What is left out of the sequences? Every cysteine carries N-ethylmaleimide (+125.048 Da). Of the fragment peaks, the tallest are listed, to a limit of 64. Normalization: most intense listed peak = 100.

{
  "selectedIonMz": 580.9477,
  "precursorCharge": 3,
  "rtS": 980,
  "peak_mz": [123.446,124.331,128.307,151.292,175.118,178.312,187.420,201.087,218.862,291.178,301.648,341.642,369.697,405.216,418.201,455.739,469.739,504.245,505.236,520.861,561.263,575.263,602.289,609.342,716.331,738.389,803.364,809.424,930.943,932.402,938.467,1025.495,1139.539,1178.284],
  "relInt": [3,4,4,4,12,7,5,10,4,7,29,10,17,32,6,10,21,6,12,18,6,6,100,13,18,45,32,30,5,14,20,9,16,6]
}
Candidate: PLRGGGAEAESNPSQDR [very high, 99%]
Modifications: none
Theoretical neutral mass: 1739.8187 Da
Precursor error: +1.5 ppm
Matched intensity: 82%
Backbone bonds with an ion: 9 of 16
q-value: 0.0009
Protein: Kinesin-like protein (FGENESH: predicted gene_3.616, A0A0K3C9B0)
Position in protein: 921-937
Protein's organism: Rhodotorula toruloides
Labelled peaks:
- y(1) +R, 175.118
- y(3) +QD, 418.201
- y(4) +S, 505.236
- y(5) +P, 602.289
- y(5)++, 301.648
- y(6) +N, 716.331
- y(7) +S, 803.364
- y(8) +E, 932.402
- b(7), 609.342
- b(8) +E, 738.389
- b(8)++, 369.697
- b(9) +A, 809.424
- b(9)++, 405.216
- b(10) +E, 938.467
- b(10)++, 469.739
- b(11) +S, 1025.495
- b(12) +N, 1139.539
- b(11)-H2O++, 504.245
- int(AE), 201.087

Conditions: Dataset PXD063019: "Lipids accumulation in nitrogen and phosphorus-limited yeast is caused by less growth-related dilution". The study's record names Yarrowia lipolytica and Rhodotorula toruloides. Conditions of this sample: strain: IFO0880; material: cells; method: label-free data-dependent acquisition, Orbitrap Fusion Lumos. The peptides come from proteins digested with trypsin. These are HCD spectra.